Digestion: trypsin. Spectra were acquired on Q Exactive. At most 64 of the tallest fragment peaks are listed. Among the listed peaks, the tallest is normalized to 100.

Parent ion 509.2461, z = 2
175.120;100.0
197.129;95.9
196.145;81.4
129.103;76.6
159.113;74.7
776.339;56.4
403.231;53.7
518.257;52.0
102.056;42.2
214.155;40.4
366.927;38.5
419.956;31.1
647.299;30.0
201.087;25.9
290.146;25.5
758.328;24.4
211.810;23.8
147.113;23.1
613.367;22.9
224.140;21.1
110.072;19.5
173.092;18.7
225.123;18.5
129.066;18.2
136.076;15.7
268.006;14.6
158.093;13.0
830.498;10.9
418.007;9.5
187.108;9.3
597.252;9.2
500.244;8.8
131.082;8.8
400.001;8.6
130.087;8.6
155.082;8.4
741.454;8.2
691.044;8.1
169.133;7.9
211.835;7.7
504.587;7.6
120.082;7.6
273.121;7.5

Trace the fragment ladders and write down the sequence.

Precursor (2+) at m/z 509.2461: neutral mass 1016.478 Da.

From the C-terminus, the y series, with water plus one proton (19.018) as its origin:
y1 175.120: +156.102 = R
y2 290.146: +115.026 = D
y3 403.231: +113.085 = L/I
y4 518.257: +115.026 = D
y5 647.299: +129.042 = E
y6 776.339: +129.040 = E
End of the y ladder to MH+: 241.15 = maybe L/I + Q; order not shown

Reading, N- to C-terminus: {241.15}EEDLDR (unresolved stretches are given as masses). Mass does not tell L from I, so L stands for either.

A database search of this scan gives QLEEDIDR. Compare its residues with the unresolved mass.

QL weighs 241.143, for the gap of 241.15.
Peptide mass: 1016.477 Da (calculated).

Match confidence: 0.99
Assignments: y1 175.120; y2 290.146; y3 403.231; y4 518.257; y5 647.299; y6 776.339; b4 500.244; y1-NH3 158.093; y2-NH3 273.121; y6-H2O 758.328; b2-H2O 224.140; b2-NH3 225.123; b5-H2O 597.252; a2 214.155; imm E 102.056